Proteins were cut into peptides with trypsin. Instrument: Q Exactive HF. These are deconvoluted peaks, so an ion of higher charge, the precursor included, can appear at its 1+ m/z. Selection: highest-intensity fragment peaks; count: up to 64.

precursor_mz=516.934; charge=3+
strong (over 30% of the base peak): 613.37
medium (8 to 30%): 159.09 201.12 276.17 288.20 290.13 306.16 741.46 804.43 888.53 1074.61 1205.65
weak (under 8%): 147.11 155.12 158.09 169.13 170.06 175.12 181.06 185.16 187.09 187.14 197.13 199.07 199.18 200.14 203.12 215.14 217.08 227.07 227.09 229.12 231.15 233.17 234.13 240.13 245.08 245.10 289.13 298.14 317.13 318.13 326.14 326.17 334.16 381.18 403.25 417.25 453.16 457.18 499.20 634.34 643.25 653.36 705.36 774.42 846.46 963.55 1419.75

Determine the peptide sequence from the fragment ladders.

Converting the precursor at m/z 516.934 (3+) to neutral mass gives 1547.780 Da.

Series: y; read from: C-terminus; start: water plus a proton (19.018):
y1 175.12: +156.10 = R
y2 288.20: +113.08 = L/I
y3 417.25: +129.05 = E
y5 613.37: +196.12 = possibly P + V
y6 741.46: +128.09 = K
y7 888.53: +147.07 = F
y8 1074.61: +186.08 = W
y9 1205.65: +131.04 = M
y11 1419.75: +214.10 = possibly D + V
Between the last y ion and the whole peptide (MH+): 129.04 = E

These singly charged ions give only part of the sequence: E[214.10]MWFK[196.12]ELR. L = Leu or Ile.

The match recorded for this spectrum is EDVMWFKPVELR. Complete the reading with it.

Gap 214.10 -> DV (214.095)
Gap 196.12 -> PV (196.121)
Total: 1547.781 Da calculated, 1547.780 Da from the precursor.

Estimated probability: 99%
Assigned peaks: y1 175.12 | y2 288.20 | y3 417.25 | y5 613.37 | y6 741.46 | y7 888.53 | y8 1074.61 | y9 1205.65 | y11 1419.75 | b2 245.08 | y1-NH3 158.09 | b2-H2O 227.07 | b3-H2O 326.14 | b4-H2O 457.18 | b5-H2O 643.25 | a2 217.08 | internal PV-CO 169.13 | internal PV 197.13 | internal VE-CO 201.12 | internal VE 229.12 | internal FK 276.17 | internal MW-CO 290.13 | internal WF-CO 306.16 | internal MW 318.13 | internal PVE 326.17 | internal WF 334.16 | W immonium 159.09